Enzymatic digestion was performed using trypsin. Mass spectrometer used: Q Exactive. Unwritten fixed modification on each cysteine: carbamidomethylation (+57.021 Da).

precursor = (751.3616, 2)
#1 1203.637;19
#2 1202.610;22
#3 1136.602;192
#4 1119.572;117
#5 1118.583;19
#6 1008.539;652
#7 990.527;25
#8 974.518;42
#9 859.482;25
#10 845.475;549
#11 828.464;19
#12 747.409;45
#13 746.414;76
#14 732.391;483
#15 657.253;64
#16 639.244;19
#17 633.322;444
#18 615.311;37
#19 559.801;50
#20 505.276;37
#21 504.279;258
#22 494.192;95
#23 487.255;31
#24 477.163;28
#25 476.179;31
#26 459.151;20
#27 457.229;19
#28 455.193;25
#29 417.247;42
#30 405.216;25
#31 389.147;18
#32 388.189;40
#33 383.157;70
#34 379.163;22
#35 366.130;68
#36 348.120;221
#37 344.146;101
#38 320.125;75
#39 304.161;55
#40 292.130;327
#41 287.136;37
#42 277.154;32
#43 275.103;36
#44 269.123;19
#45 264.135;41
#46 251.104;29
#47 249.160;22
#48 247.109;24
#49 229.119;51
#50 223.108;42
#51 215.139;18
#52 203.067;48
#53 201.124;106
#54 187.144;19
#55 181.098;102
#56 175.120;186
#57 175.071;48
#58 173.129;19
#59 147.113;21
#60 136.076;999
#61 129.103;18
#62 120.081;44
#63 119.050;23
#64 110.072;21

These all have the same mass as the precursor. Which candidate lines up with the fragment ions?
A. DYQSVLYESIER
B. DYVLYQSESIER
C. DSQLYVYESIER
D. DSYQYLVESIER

Answer D: DSYQYLVESIER. Matched b and y ion counts: 7 for A, 5 for B, 6 for C and 13 for D.

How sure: 0.99
Annotated peaks: 136.076 imm Y | 1008.539 y8+ | 845.475 y7+ | 732.391 y6+ | 633.322 y5+ | 292.130 YQ internal | 504.279 y4+ | 348.120 b3-H2O+ | 1136.602 y9+ | 175.120 y1+ | 1119.572 y9-NH3+ | 201.124 SI internal | 494.192 b4+ | 366.130 b3+ | 657.253 b5+ | 304.161 y2+ | 229.119 VE internal | 559.801 y9-H2O++ | 203.067 b2+ | 175.071 a2+ | 223.108 SY-CO internal | 417.247 y3+ | 264.135 YQ-CO internal | 287.136 y2-NH3+ | 615.311 y5-H2O+ | 277.154 YL internal | 487.255 y4-NH3+ | 476.179 b4-H2O+ | 251.104 SY internal | 477.163 b4-NH3+ | 405.216 QYL internal | 455.193 YQY internal | 990.527 y8-H2O+ | 249.160 YL-CO internal | 379.163 SYQ internal | 1118.583 y9-H2O+ | 173.129 SI-CO internal | 639.244 b5-H2O+